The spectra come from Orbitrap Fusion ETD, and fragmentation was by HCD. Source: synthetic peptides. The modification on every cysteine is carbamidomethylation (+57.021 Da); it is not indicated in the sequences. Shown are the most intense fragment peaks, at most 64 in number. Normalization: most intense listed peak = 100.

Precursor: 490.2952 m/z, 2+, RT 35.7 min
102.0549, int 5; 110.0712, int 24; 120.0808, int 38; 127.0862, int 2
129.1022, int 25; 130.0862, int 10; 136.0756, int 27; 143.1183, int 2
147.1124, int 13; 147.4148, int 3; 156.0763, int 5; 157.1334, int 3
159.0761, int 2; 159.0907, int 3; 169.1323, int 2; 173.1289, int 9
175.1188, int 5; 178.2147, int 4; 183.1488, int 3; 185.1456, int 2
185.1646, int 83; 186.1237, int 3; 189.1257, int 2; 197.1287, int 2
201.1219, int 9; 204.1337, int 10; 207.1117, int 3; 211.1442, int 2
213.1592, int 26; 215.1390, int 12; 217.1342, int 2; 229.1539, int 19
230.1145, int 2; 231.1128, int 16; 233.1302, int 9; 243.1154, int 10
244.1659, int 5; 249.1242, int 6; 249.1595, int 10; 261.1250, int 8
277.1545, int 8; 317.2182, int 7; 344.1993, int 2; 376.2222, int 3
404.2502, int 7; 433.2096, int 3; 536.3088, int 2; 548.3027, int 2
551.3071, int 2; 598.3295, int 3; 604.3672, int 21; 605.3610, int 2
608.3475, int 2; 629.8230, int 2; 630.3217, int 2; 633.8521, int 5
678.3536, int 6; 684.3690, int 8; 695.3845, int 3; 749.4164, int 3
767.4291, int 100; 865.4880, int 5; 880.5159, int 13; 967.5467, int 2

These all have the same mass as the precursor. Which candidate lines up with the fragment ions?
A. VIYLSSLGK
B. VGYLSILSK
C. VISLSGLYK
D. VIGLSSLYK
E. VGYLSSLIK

Chosen: A (VIYLSSLGK). The b and y ions that match come to 9 for A, 2 for B, 4 for C, 4 for D and 2 for E.

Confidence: 0.99
Labelled peaks: [(147.1124, "y1"), (204.1337, "y2"), (317.2182, "y3"), (404.2502, "y4"), (604.3672, "y6"), (767.4291, "y7"), (880.5159, "y8"), (213.1592, "b2"), (376.2222, "b3"), (129.1022, "y1-H2O"), (130.0862, "y1-NH3"), (186.1237, "y2-H2O"), (749.4164, "y7-H2O"), (185.1646, "a2"), (173.1289, "int(LS-CO)"), (201.1219, "int(LS)"), (249.1595, "int(IY-CO)"), (277.1545, "int(IY)"), (136.0756, "imm. Y"), (605.3610, "y6 iso1")]